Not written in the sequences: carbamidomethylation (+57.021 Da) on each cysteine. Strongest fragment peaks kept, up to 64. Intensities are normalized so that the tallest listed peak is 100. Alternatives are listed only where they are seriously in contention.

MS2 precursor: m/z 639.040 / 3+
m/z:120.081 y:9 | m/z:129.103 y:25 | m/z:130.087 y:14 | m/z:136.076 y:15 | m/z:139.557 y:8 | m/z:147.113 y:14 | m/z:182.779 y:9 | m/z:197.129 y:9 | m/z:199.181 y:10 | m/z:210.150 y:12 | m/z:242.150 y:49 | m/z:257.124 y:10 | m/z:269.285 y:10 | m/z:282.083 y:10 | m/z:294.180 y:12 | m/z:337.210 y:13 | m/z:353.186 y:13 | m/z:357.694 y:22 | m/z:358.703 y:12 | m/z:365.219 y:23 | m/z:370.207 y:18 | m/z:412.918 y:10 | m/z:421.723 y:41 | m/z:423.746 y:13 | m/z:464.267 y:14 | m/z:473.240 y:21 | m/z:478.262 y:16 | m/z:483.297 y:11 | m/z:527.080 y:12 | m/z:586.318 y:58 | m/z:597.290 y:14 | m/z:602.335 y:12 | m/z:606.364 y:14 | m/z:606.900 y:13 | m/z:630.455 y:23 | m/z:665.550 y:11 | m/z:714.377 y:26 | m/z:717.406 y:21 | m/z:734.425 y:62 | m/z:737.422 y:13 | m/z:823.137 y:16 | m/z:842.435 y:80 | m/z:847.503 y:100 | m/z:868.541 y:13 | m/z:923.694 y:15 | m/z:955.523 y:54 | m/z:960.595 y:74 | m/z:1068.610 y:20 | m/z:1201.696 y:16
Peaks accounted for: 120.081 (imm. F) | 129.103 (y1-H2O) | 130.087 (y1-NH3) | 147.113 (y1) | 242.150 (internal LQ) | 257.124 (internal QQ) | 294.180 (y2) | 357.694 (b6++) | 365.219 (y3) | 370.207 (internal LQQ) | 421.723 (b7++) | 473.240 (b4) | 478.262 (b8++) | 483.297 (internal LQQL) | 586.318 (b5) | 606.364 (y5) | 714.377 (b6) | 717.406 (y6-NH3) | 734.425 (y6) | 842.435 (b7) | 847.503 (y7) | 955.523 (b8) | 960.595 (y8) | 1068.610 (b9)
Proposed peptide: KQSELQQLILQQIAFK 0.99
Molecular formula: C87H147N23O25
Theoretical neutral mass: 1914.0938 Da
Intensity explained: 72%
Bond coverage: 11 of 15
Protein match: Transcription factor Dp family member 3 (TFDP3, Q5H9I0)
Location: 214-229
Organism: Homo sapiens
Measured neutral mass: 1914.098 Da
Order not shown by the fragments: K1-E4, Q12-I13

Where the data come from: The sample derives from Homo sapiens. Spectra were acquired by HCD fragmentation.